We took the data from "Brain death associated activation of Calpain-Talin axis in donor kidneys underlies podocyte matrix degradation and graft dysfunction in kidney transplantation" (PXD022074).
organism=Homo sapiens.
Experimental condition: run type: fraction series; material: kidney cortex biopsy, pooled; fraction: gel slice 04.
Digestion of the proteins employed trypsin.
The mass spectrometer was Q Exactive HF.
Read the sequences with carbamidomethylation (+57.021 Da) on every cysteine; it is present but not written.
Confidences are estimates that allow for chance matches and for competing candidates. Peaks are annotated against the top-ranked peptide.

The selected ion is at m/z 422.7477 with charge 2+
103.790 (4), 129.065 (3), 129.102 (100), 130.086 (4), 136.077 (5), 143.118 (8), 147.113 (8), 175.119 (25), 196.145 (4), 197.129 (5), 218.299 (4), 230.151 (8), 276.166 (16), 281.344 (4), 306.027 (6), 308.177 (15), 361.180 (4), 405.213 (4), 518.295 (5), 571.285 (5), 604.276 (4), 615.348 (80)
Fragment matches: 175.119 (y1+ +R), 276.166 (y2+ +T), 405.213 (y3+ +E), 518.295 (y4+ +L), 615.348 (y5+ +P), 308.177 (y5++), 230.151 (b2+ +TK)
Candidates, best first:
1. TKPLETR, probability 98%
Formula: C36H65N11O12 | Theoretical neutral mass: 843.4814 Da | Precursor mass error: -0.7 ppm | Intensity explained: 48% | Backbone bonds with an ion: 5 of 6 | Protein: 3-ketodihydrosphingosine reductase (KDSR, Q06136) | Position in protein: 230-236 | Taxon: Homo sapiens | Precursor neutral mass: 843.481 Da